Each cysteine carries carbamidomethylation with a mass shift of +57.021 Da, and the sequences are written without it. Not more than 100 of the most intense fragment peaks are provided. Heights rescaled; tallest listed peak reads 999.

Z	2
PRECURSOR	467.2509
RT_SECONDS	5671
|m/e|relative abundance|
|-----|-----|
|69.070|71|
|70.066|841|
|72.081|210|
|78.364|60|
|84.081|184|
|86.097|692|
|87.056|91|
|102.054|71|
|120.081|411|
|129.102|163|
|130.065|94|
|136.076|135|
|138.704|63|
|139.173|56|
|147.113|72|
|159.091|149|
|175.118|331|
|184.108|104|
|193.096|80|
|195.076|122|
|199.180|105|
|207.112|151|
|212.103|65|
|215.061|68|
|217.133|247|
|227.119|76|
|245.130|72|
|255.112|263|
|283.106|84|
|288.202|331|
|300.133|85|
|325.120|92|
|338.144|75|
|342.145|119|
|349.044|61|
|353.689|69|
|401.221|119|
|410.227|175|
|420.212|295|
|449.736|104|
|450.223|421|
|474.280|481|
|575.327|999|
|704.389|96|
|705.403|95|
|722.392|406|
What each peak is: 175.118 is y1; 288.202 is y2; 474.280 is y3; 575.327 is y4; 722.392 is y5; 410.227 is y6++; 212.103 is b2; 704.389 is y5-H2O; 401.221 is y6-H2O++; 195.076 is b2-NH3; 342.145 is b3-NH3; 87.056 is a1; 184.108 is a2; 70.066 is imm(P); 86.097 is imm(L/I); 120.081 is imm(F); 159.091 is imm(W)
Putative peptide: NPFTWLR
Probability correct: 0.99
Chemical formula: C45H64N12O10
Bond coverage: 6 of 6
From protein: Squalene-hopene cyclase (BATR1942_08330, A0ABM5LXG9)
Residues: 204-210
Protein's organism: Bacillus atrophaeus
Stretches of unproven order: none

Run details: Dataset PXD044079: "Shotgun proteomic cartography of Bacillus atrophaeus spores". Taxon: Bacillus atrophaeus ATCC 9372. enzyme=trypsin. Spectrometer: Q Exactive HF.